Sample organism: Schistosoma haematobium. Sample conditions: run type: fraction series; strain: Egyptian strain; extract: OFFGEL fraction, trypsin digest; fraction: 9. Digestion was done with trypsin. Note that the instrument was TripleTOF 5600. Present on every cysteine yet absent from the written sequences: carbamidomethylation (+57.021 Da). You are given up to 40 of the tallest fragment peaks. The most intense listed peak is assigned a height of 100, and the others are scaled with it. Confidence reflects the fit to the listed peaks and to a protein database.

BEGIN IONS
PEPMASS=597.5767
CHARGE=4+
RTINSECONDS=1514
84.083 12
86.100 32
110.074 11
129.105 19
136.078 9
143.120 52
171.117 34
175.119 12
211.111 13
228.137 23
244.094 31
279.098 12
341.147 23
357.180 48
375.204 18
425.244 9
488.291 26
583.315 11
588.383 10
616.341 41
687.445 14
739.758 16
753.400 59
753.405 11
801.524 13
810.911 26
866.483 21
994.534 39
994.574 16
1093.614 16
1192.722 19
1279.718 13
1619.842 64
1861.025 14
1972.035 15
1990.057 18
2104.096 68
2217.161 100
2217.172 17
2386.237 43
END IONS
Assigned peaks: {"175.119": "y1 +R", "375.204": "y3 +AE", "488.291": "y4 +L", "616.341": "y5 +Q", "753.400": "y6 +H", "866.483": "y7 +L", "994.534": "y8 +Q", "1093.614": "y9 +V", "1619.842": "y14", "583.315": "y15+++ +K", "1861.025": "y16 +I", "1990.057": "y17 +E", "2104.096": "y18 +N", "2217.172": "y19 +L", "1972.035": "y17-H2O", "143.120": "a2", "244.094": "internal-NE", "341.147": "internal-PGAD", "357.180": "internal-LNE", "110.074": "Imm-H"}
Assignment: AVLNEIKPGADWVQLHQLAER
How sure: 99%
Next best: n/a
Monoisotopic mass: 2386.2757 Da
Intensity explained: 57%
Bonds covered: 14 of 20
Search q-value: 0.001
Residues the ladder does not order: A1-V2, P8-W12, A19-E20